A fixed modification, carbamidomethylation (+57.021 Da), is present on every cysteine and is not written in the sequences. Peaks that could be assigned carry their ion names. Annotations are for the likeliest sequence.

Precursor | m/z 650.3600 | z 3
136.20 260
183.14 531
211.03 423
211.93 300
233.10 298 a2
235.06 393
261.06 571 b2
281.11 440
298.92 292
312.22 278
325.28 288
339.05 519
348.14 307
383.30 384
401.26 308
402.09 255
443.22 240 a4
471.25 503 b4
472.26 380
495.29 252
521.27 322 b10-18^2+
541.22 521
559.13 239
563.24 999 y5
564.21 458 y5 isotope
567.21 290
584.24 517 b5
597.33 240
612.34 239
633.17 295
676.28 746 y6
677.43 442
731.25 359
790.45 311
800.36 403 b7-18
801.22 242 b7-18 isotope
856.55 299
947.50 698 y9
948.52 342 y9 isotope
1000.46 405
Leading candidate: M(+15.99)LPIIFSLAGTILSEAEK (high)
Formula: C89H149N19O27S; Monoisotopic mass: 1948.0591 Da; Precursor error: -0.5 ppm; Share of listed intensity explained: 41%; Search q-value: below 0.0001; Measured neutral mass: 1948.058 Da; Order not fixed by the main ion series: M1-L2, P3-I4, F6-A9, G10-I12, S14-K18

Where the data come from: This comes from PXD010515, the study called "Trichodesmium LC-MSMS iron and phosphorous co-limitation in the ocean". Sample: Trichodesmium erythraeum IMS101. Proteins extracted, embedded in polyacrylamide tube gel, reduced, alkylated, trypsin digested, peptides extracted; label-free LC-MS/MS on Orbitrap Fusion. Conditions of this sample: strain: IMS101. The protease used was trypsin. The mass spectrometer used for acquisition was Orbitrap Fusion. Expect fragment mass errors of up to 0.5 m/z.